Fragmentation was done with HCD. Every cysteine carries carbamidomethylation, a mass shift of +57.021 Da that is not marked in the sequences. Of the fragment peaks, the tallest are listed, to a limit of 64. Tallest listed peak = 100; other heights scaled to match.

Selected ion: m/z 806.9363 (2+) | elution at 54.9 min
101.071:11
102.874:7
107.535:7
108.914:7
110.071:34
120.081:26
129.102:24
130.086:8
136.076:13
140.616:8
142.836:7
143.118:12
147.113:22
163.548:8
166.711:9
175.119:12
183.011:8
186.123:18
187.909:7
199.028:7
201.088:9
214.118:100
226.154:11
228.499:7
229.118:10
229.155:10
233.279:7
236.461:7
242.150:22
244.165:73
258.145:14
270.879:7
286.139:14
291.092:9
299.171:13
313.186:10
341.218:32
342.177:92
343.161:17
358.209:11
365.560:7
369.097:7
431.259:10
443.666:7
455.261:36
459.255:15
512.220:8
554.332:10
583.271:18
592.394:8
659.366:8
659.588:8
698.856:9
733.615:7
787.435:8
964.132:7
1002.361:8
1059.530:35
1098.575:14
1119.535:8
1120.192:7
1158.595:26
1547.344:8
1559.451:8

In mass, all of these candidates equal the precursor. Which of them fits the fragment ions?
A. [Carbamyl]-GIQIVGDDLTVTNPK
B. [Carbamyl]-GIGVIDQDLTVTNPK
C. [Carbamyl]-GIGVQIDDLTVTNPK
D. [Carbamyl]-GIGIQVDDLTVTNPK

A, which is [Carbamyl]-GIQIVGDDLTVTNPK.

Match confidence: confident
Ion assignments: 214.118 b2, 342.177 b3, 244.165 y2, 455.261 b4, 1059.530 y10, 341.218 internal-QIV, 1158.595 y11, 129.102 y1-H2O, 242.150 internal-IQ, 147.113 y1, 186.123 a2, 459.255 y4, 358.209 y3, 226.154 y2-H2O, 101.071 imm(Q), 554.332 b5, 229.118 internal-DL, 130.086 y1-NH3, 659.366 y6